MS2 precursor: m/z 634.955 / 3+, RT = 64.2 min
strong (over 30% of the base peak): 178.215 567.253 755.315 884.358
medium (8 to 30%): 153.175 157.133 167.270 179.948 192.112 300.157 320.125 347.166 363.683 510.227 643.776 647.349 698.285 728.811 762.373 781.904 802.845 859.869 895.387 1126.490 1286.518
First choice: IADFGLC(cam)K(gg)EGMGYGDR
Posterior probability: 99%
Modifications: carbamidomethylation on C7 and a diglycine remnant of ubiquitin on K8 | Molecular formula: C80H123N23O27S2 | Calculated monoisotopic mass: 1901.8400 Da | Explained intensity: 60% | Bond coverage: 12 of 15 | Observed mass: 1901.843 Da
Assignments:
157.13 a2
300.16 b3
320.13 int DFG
347.17 y3
510.23 y4
567.25 y5
643.78 y10++
698.29 y6
728.81 y12++
755.32 y7
859.87 y14++
884.36 y8
895.39 y15++
1126.49 y9
1286.52 y10

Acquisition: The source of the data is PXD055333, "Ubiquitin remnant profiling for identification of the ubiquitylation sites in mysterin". Derived from Homo sapiens. Experimental condition: strain: HEK293T; material: cells; genotype: mysterin RING finger and RZ finger mutant (H4014N/H4509A) overexpression; extract: K-ε-GG ubiquitin remnant peptide enrichment. Protein cleavage by trypsin. Data were collected with HCD fragmentation on Orbitrap Fusion Lumos.